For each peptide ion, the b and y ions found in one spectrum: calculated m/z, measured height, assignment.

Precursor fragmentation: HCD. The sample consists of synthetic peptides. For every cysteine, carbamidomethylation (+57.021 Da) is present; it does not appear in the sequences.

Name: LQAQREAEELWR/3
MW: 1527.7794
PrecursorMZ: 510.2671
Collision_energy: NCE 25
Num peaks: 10
242.150 13 b2
313.187 1 b3
361.198 2 y2
474.282 2 y3
544.778 2 y8 2+
603.325 3 y4
608.807 7 y9 2+
644.326 100 y10 2+
708.355 24 y11 2+
732.367 2 y5

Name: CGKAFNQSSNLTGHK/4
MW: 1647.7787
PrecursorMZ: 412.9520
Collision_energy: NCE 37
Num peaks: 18
147.113 30 y1
218.059 15 b2
221.624 5 y4 2+
282.634 3 b5 2+
284.172 42 y2
339.655 15 b6 2+
341.193 51 y3
346.154 13 b3
403.684 8 b7 2+
417.191 25 b4
442.241 100 y4
555.325 23 y5
564.260 32 b5
669.368 10 y6
678.303 16 b6
756.400 8 y7
806.361 5 b7
843.432 5 y8

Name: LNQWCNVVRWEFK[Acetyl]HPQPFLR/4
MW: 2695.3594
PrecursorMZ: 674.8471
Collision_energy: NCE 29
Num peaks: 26
175.119 11 y1
228.134 53 b2
288.203 4 y2
356.193 26 b3
379.221 42 y6 2+
447.751 20 y7 2+
532.324 40 y4
532.804 5 y8 2+
542.272 3 b4
561.635 11 y12 3+
594.658 19 y13 3+
606.338 16 y9 2+
627.681 7 y14 3+
665.695 28 y15 3+
670.859 24 y10 2+
719.039 100 y16 3+
757.436 86 y6
781.065 99 y17 3+
823.751 65 y18 3+
841.949 4 y12 2+
861.766 38 y19 3+
891.484 5 y13 2+
894.494 13 y7
998.039 4 y15 2+
1078.055 11 y16 2+
1171.094 3 y17 2+

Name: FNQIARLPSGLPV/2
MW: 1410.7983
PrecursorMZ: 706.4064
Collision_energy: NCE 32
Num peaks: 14
215.139 100 y2
262.119 5 b2
390.177 5 b3
542.799 3 b10 2+
569.329 2 y6
599.341 1 b11 2+
730.399 4 b6
838.515 2 y8
843.484 4 b7
909.552 8 y9
1022.636 5 y10
1084.590 8 b10
1150.694 3 y11
1197.674 33 b11

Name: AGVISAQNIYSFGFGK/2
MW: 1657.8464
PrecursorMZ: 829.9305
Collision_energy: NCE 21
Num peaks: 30
147.113 5 y1
204.134 21 y2
228.134 57 b3
341.218 36 b4
351.203 9 y3
408.224 27 y4
428.250 15 b5
499.287 13 b6
555.293 16 y5
616.309 2 y11 2+
627.346 13 b7
642.325 35 y6
659.825 4 y12 2+
716.367 47 y13 2+
741.389 10 b8
765.901 7 y14 2+
805.388 54 y7
854.473 19 b9
918.472 17 y8
1017.536 12 b10
1032.515 38 y9
1104.568 5 b11
1160.573 44 y10
1231.611 43 y11
1251.637 4 b12
1308.658 3 b13
1318.643 100 y12
1431.727 12 y13
1455.727 10 b14
1512.748 3 b15

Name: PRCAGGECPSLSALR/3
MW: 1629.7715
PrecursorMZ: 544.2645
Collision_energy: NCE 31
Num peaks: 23
175.119 6 y1
254.161 4 b2
288.203 2 y2
300.140 2 b6 2+
359.240 5 y3
364.661 16 b7 2+
372.224 36 y7 2+
414.192 2 b3
444.676 29 b8 2+
446.272 30 y4
452.239 9 y8 2+
485.229 5 b4
493.203 2 b9 2+
536.719 3 b10 2+
542.250 6 b5
559.356 20 y5
599.272 13 b6
646.388 27 y6
728.314 58 b7
743.441 100 y7
767.367 2 y14 2+
888.345 10 b8
903.472 6 y8

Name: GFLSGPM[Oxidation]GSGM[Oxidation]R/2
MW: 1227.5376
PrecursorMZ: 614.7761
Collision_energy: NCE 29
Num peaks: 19
175.119 6 y1
205.097 68 b2
318.181 37 b3
322.154 1 y2
379.176 11 y3
384.162 89 y7 2+
405.213 17 b4
412.673 53 y8 2+
456.189 71 y9 2+
462.235 5 b5
466.208 7 y4
512.731 36 y10 2+
523.229 40 y5
586.265 2 y11 2+
670.265 8 y6
767.317 52 y7
824.339 85 y8
911.371 100 y9
1024.455 14 y10

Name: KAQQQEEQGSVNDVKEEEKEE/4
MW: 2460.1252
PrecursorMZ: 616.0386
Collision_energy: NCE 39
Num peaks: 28
148.060 26 y1
200.139 68 b2
228.632 26 b4 2+
277.103 10 y2
292.661 19 b5 2+
328.198 100 b3
357.182 13 b6 2+
405.198 77 y3
456.257 74 b4
460.714 23 y7 2+
510.248 29 y8 2+
534.241 29 y4
567.762 13 y9 2+
584.315 64 b5
624.783 48 y10 2+
663.283 23 y5
674.317 19 y11 2+
713.358 81 b6
717.833 6 y12 2+
746.344 32 y13 2+
792.326 48 y6
842.400 39 b7
920.421 64 y7
970.459 6 b8
1019.489 23 y8
1134.516 16 y9
1248.559 16 y10
1491.681 3 y13

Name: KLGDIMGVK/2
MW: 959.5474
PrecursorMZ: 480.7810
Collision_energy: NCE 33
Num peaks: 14
147.113 28 y1
242.186 6 b2
246.181 6 y2
303.203 22 y3
414.235 5 b4
434.243 20 y4
527.319 6 b5
547.327 22 y5
658.359 6 b6
662.354 5 y6
715.381 13 b7
719.376 100 y7
814.449 8 b8
832.460 83 y8

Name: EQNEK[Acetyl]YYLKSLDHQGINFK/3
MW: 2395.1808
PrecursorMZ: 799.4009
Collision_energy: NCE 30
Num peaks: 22
147.113 42 y1
258.108 35 b2
294.181 22 y2
408.224 31 y3
422.227 32 y7 2+
479.741 6 y8 2+
578.330 38 y5
579.799 25 y10 2+
643.846 38 y11 2+
700.388 44 y12 2+
706.388 23 y6
781.920 54 y13 2+
843.447 53 y7
863.452 100 y14 2+
948.504 82 y15 2+
958.474 37 y8
1013.026 44 y16 2+
1070.047 89 y17 2+
1071.558 21 y9
1125.545 6 b18 2+
1158.590 59 y10
1286.685 10 y11

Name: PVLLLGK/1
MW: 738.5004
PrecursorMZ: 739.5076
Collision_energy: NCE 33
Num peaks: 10
147.113 4 y1
197.128 48 b2
204.134 14 y2
310.213 100 b3
317.218 23 y3
423.297 87 b4
430.302 30 y4
536.381 22 b5
543.386 18 y5
593.402 4 b6

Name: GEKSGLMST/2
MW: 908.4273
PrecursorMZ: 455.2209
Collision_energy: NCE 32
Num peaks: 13
104.052 44 Imm-M
120.066 100 y1
187.071 12 b2
207.098 68 y2
286.656 1 b6 2+
315.166 10 b3
338.138 3 y3
395.692 3 b8 2+
402.198 8 b4
459.220 9 b5
572.304 67 b6
703.344 35 b7
723.371 19 y7